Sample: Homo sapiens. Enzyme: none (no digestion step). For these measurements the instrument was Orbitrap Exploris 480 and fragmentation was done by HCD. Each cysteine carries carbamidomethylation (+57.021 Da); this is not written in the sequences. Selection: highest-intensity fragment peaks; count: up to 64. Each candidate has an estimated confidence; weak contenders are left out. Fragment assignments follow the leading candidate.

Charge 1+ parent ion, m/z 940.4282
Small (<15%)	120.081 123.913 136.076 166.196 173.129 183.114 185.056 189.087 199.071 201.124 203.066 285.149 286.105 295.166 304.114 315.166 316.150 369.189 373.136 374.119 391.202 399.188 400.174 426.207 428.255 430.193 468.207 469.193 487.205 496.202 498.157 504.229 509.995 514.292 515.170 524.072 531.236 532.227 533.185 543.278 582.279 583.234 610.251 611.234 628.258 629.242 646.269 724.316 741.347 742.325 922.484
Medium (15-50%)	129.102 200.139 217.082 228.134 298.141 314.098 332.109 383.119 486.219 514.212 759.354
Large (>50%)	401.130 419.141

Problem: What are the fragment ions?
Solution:
* 295.166 = y2 +LY
* 217.082 = b2 +DT
* 332.109 = b3 +D
* 419.141 = b4 +S
* 532.227 = b5 +I
* 646.269 = b6 +N
* 759.354 = b7 +L
* 401.130 = b4-H2O
* 514.212 = b5-H2O
* 628.258 = b6-H2O
* 629.242 = b6-NH3
* 741.347 = b7-H2O
* 742.325 = b7-NH3
* 189.087 = a2
* 304.114 = a3
* 504.229 = a5
* 173.129 = int(SI-CO)
* 183.114 = int(SI-H2O)
* 185.056 = int(DS-H2O)
* 200.139 = int(IN-CO)
* 201.124 = int(SI)
* 203.066 = int(DS)
* 228.134 = int(IN)
* 298.141 = int(DSI-H2O)
* 315.166 = int(SIN)
* 316.150 = int(DSI)
* 430.193 = int(DSIN)
* 136.076 = immonium Y

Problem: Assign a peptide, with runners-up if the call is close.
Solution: DTDSINLY, probability 0.99

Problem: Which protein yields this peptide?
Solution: Exportin-1 (XPO1, O14980), residues 447 to 454.

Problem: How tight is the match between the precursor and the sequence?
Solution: The calculated value is m/z 940.4258, and the resulting error is +2.5 ppm.